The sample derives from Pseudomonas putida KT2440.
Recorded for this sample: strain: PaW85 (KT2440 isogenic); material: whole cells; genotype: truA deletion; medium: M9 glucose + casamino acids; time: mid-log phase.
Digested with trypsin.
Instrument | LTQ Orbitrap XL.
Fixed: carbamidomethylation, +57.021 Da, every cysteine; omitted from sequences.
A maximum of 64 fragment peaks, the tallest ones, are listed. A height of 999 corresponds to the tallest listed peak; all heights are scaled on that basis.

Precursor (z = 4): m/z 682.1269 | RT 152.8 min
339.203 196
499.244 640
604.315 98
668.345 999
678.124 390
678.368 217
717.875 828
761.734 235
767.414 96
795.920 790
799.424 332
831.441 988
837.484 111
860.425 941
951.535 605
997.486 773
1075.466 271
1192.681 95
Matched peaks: 339.20 [int PLQ], 499.24 [b9^2+], 604.32 [b11^2+], 668.35 [b12^2+], 717.88 [b13^2+], 767.41 [b14^2+], 795.92 [b15^2+], 831.44 [b16^2+], 837.48 [y8], 860.43 [b8], 951.54 [y9], 997.49 [b9], 1192.68 [y12]
Sequence: FRDAVAAEHPLQVVGAINANHALLAK, probability 90%
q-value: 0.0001
Organism: Pseudomonas putida
Measured neutral mass: 2724.478 Da
Order taken from the database: F1-E8, P10-L11, A19-K26